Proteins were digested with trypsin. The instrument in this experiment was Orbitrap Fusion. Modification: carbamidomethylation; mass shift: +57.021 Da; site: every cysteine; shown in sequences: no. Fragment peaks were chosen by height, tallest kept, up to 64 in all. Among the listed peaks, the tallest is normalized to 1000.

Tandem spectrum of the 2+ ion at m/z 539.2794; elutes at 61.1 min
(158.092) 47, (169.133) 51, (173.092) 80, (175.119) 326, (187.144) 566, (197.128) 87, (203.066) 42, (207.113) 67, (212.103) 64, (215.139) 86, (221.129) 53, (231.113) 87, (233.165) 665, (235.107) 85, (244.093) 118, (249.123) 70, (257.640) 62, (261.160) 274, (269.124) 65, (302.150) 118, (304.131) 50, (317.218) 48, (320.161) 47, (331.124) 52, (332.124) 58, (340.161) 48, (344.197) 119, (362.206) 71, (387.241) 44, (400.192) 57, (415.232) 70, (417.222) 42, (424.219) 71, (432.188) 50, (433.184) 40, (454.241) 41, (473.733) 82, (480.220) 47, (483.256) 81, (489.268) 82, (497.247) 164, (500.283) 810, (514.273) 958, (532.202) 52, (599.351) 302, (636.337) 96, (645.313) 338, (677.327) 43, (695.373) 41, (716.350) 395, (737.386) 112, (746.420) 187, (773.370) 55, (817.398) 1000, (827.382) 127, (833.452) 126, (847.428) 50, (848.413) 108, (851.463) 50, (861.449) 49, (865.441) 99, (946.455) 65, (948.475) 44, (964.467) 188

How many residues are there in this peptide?
It has 10 residues.

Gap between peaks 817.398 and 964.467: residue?
The spacing of 147.069 matches phenylalanine (F), whose residue mass is 147.068.

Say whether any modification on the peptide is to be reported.
No modifications to list.

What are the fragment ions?
158.09 y1-NH3
173.09 int. TA
175.12 y1
212.10 int. PN
221.13 int. FT-CO
231.11 int. FT-H2O
233.17 a2
249.12 int. FT
257.64 y5(2+)
261.16 b2
269.12 int. PNG
302.15 int. FTA-H2O
304.13 int. TAM
320.16 int. FTA
340.16 int. PNGA
344.20 b3-H2O
362.21 b3
400.19 y4-NH3
415.23 b4-H2O
417.22 y4
473.73 y9-H2O(2+)
497.25 y5-NH3
514.27 y5
645.31 y6
716.35 y7
817.40 y8
946.46 y9-H2O
964.47 y9

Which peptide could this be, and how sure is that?
IFTAMPNGAR
Estimated confidence: confident
Alternative assignments: -

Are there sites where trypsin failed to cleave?
No missed cleavages.

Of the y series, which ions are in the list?
y1, y4, y5, y6, y7, y8 and y9.

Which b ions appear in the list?
b2 and b3.